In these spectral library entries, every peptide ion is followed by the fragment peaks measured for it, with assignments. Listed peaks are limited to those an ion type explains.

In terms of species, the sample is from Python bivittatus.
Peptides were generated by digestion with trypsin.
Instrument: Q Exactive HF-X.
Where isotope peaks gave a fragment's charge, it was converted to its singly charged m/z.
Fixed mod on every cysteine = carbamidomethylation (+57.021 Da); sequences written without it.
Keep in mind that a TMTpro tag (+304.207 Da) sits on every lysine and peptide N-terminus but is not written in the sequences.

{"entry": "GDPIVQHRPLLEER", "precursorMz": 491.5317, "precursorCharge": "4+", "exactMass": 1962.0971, "mzs": [110.0717, 112.0872, 158.0924, 175.1189, 183.1492, 211.1440, 287.1346, 294.1665, 304.1612, 305.2139, 362.2358, 365.1929, 433.2042, 477.2625, 496.2901, 521.2941, 546.2879, 574.3152, 580.3192, 659.4055, 687.3989, 739.4017, 756.4245, 895.4988, 912.5245, 1032.5576, 1049.5837, 1160.6178, 1177.6421, 1259.6841, 1276.7107, 1389.7932, 1486.8474], "intensities": [17, 4, 4, 24, 12, 5, 2, 3, 30, 3, 12, 2, 2, 100, 2, 4, 2, 40, 5, 7, 18, 2, 34, 5, 4, 10, 20, 11, 32, 4, 89, 16, 5], "ann": ["imm(H)", "imm(R-NH3)", "y1-NH3", "y1", "internal-PI-CO", "internal-PI", "y2-NH3", "internal-HR", "y2", "intact tag", "b1", "internal-VQH", "y3", "b2", "y12+++", "internal-VQHR", "y4", "b3", "y9-H2O++", "a4", "b4", "y6-NH3", "y6", "y7-NH3", "y7", "y8-NH3", "y8", "y9-NH3", "y9", "y10-NH3", "y10", "y11", "y12"]}
Confidence: secure, 99%

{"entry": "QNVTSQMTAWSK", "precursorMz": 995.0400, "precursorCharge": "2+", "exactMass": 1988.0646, "mzs": [159.0916, 305.2143, 405.2776, 433.2728, 451.3198, 519.3209, 538.3520, 547.3162, 618.3893, 646.3843, 724.4312, 729.4208, 747.4323, 795.4683, 816.4527, 834.4639, 896.5159, 934.5269, 944.5099, 962.5215, 986.0364, 1027.5562, 1065.5682, 1093.5635, 1138.5890, 1155.6154, 1176.6014, 1177.5898, 1194.6108, 1237.6537, 1242.6473, 1247.6337, 1265.6479, 1325.6802, 1343.6945, 1423.7311, 1442.7616, 1451.7272, 1538.7616, 1556.8054, 1989.0708], "intensities": [2, 8, 4, 18, 18, 3, 27, 16, 9, 20, 22, 1, 14, 13, 3, 7, 14, 3, 5, 15, 9, 11, 2, 12, 2, 5, 3, 1, 13, 1, 9, 8, 14, 1, 12, 3, 3, 7, 5, 6, 100], "ann": ["imm(W)", "intact tag", "a1", "b1", "y1", "a2", "y2", "b2", "a3", "b3", "y3", "b4-H2O", "b4", "y4", "b5-H2O", "b5", "y5", "a6", "b6-H2O", "b6", "parent-H2O++", "y6", "a7", "b7", "y7-NH3", "y7", "b8-H2O", "b8-NH3", "b8", "a9", "y8", "b9-H2O", "b9", "y9-H2O", "y9", "a10", "y10", "b10", "b11", "y11", "parent"]}
Confidence: secure, 99%

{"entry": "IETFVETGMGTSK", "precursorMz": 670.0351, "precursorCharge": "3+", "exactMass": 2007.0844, "mzs": [120.0811, 141.0658, 159.0765, 161.0744, 189.0693, 201.1234, 229.1185, 305.2146, 390.3033, 418.2988, 451.3203, 538.3527, 547.3412, 621.3910, 630.3786, 639.4004, 648.3887, 678.4108, 696.4216, 767.4631, 777.4471, 795.4575, 809.4512, 827.4596, 828.4648, 866.4727, 866.5323, 876.5140, 884.4819, 885.4863, 894.5260, 967.5189, 1023.5691, 1106.6083, 1124.6143, 1163.6263, 1181.6379], "intensities": [49, 3, 4, 3, 3, 2, 6, 17, 7, 17, 47, 38, 15, 3, 19, 19, 40, 26, 42, 10, 26, 100, 2, 3, 3, 6, 3, 2, 3, 3, 28, 4, 17, 5, 3, 12, 8], "ann": ["imm(F)", "internal-TG-H2O", "internal-TG", "internal-GM-CO", "internal-GM", "internal-VE-CO", "internal-VE", "intact tag", "a1", "b1", "y1", "y2", "b2", "y3-H2O", "b3-H2O", "y3", "b3", "y4-H2O", "y4", "a4", "b4-H2O", "b4", "y5-H2O", "y5", "y5 isotope", "y6-H2O", "a5", "b5-H2O", "y6", "y6 isotope", "b5", "y7-H2O", "b6", "b7-H2O", "b7", "b8-H2O", "b8"]}
Confidence: secure, 99%